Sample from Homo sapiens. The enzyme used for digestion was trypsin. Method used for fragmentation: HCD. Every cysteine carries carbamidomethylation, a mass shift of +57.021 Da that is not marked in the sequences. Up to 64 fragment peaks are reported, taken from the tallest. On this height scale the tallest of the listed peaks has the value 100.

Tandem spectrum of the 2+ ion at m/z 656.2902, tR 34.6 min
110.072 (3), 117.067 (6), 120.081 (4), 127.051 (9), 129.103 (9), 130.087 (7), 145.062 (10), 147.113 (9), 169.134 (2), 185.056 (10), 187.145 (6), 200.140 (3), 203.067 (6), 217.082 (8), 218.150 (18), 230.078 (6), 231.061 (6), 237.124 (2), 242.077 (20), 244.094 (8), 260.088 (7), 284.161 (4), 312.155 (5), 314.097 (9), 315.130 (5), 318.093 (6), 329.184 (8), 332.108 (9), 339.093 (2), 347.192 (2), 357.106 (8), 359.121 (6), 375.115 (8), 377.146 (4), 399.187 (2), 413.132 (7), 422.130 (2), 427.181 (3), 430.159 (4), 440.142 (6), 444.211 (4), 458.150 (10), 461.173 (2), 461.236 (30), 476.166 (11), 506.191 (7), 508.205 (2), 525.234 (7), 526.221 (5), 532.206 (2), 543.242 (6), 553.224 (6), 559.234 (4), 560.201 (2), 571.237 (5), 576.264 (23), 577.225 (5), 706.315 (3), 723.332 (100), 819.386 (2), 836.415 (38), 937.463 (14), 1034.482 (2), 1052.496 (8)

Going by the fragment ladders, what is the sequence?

The precursor ion at m/z 656.2902 carries charge 2+, so its neutral mass is 1310.566 Da.

Series: y; read from: C-terminus; start: water plus a proton (19.018):
y1 147.113: +128.095 = K
y2 218.150: +71.037 = A
y3 347.192: +129.042 = E
y4 461.236: +114.044 = N
y5 576.264: +115.028 = D
y6 723.332: +147.068 = F
y7 836.415: +113.083 = L/I
y8 937.463: +101.048 = T
y9 1052.496: +115.033 = D
Step from the last y ion to MH+: 259.08 = an unassigned stretch

Take a proton (1.007) as the start and read the b series from the N-terminus:
b2 145.062: +144.055 = a mass that would fit G + S
b3 260.088: +115.026 = possibly D
b4 375.115: +115.027 = D
b5 476.166: +101.051 = T

That gives {144.055}{115.026}DTLFDNEAK; these steps do not settle the rest. L stands for leucine or isoleucine, which have the same mass.

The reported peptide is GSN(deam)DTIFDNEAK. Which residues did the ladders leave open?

Gap 144.055 -> GS (144.053)
Gap 115.026 -> N(deam) (115.027)
Its calculated mass is 1310.563 Da, and the precursor gives 1310.566.

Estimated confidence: 0.99
Annotated peaks: 117.067 = a2 | 120.081 = F immonium | 127.051 = b2-18 | 129.103 = y1-18 | 130.087 = y1-17 | 145.062 = b2 | 147.113 = y1 | 185.056 = internal SN(deam)-18 | 200.140 = y2-18 | 203.067 = internal SN(deam) | 217.082 = internal DT | 218.150 = y2 | 230.078 = internal DN | 231.061 = internal N(deam)D | 242.077 = b3-18 | 244.094 = internal NE | 260.088 = b3 | 314.097 = internal N(deam)DT-18 | 315.130 = internal NEA | 318.093 = internal SN(deam)D | 329.184 = y3-18 | 332.108 = internal N(deam)DT | 347.192 = y3 | 357.106 = b4-18 | 359.121 = internal DNE | 375.115 = b4 | 377.146 = internal FDN | 430.159 = internal DNEA | 444.211 = y4-17 | 458.150 = b5-18 | 461.236 = y4 | 476.166 = b5 | 506.191 = internal FDNE | 559.234 = y5-17 | 571.237 = b6-18 | 576.264 = y5 | 723.332 = y6 | 819.386 = y7-17 | 836.415 = y7 | 937.463 = y8 | 1034.482 = y9-18 | 1052.496 = y9